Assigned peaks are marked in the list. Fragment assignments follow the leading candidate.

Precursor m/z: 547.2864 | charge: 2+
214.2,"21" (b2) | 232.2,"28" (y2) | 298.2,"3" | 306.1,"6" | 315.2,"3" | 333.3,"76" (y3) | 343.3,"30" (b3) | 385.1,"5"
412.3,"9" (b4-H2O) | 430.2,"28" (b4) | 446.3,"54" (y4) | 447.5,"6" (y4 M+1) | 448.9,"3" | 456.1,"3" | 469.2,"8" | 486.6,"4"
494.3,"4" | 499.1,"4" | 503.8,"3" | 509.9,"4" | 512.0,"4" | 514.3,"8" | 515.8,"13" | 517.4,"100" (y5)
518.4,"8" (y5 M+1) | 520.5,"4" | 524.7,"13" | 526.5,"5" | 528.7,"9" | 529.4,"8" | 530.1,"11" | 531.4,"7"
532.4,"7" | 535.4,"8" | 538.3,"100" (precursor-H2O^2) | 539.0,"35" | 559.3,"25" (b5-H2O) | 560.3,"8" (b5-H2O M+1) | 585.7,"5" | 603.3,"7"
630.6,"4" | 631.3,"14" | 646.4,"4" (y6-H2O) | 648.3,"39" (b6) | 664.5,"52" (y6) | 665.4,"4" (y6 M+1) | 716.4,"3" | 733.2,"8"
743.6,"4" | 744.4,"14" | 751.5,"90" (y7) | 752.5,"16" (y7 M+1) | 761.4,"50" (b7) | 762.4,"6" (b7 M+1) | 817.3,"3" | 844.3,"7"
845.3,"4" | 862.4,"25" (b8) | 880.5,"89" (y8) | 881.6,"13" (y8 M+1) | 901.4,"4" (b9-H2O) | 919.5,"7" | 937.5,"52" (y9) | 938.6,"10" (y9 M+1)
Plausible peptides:
  [+57.0215]-VGESFALTGR: 0.85
Calculated monoisotopic mass: 1092.5564 Da; Matched intensity: 78%; Cleavages seen: 8 of 9; Protein's organism: Mus musculus; Stretches of unproven order: G9-R10

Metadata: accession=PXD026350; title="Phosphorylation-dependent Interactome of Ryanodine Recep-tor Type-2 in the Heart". Sample source (organism): Mus musculus. Recorded for this sample: material: heart ventricle lysate; treatment: anti-RyR2 antibody. Proteins were digested with trypsin. Setup: LTQ Orbitrap Discovery, CID. Fragment m/z values are accurate only to about 0.5.